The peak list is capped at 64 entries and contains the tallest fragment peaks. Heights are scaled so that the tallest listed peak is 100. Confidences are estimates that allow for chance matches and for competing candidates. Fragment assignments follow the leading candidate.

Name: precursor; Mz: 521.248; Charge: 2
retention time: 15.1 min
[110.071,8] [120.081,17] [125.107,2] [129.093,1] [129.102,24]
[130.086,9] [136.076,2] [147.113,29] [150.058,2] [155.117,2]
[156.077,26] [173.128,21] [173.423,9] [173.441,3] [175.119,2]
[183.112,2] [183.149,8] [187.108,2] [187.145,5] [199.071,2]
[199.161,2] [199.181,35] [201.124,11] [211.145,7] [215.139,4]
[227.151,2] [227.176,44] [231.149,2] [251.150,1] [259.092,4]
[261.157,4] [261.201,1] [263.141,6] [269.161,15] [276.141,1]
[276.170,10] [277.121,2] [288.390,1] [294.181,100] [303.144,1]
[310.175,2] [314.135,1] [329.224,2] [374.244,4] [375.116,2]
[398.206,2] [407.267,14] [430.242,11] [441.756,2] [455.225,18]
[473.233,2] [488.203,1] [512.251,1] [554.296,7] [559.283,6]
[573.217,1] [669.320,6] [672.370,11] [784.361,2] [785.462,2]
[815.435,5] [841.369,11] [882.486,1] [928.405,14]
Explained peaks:
y1: 156.077
y2: 269.161
y3: 398.206
y4: 455.225
y5: 554.296
y6: 669.320
y8: 841.369
y9: 928.405
b2: 201.124
b5: 488.203
y2-H2O: 251.150
b2-H2O: 183.112
a2: 173.128
internal-SGDD: 375.116
imm. H: 110.071
Candidate peptides: {"LSGDDVGELH": "near certain"}
Calculated mass: 1040.4775 Da
Explained intensity: 26%
Bond coverage: 8 of 9
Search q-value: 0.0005
Neutral mass: 1040.481 Da
Order not fixed by the main ion series: G3-D4

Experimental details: The sample was prepared from Arabidopsis thaliana. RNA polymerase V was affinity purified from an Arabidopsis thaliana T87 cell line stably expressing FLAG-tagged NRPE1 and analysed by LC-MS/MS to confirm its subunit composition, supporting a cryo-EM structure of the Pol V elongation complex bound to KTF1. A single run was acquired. Sample details: strain: T87 cell line; material: cultured cells; genotype: stably expressing 3xFLAG-10xHis-NRPE1 and GFP; extract: anti-FLAG affinity purified Pol V complex; medium: JPL3 medium. Enzyme used for proteolysis: trypsin. MS2 spectra: HCD, acquired on Q Exactive.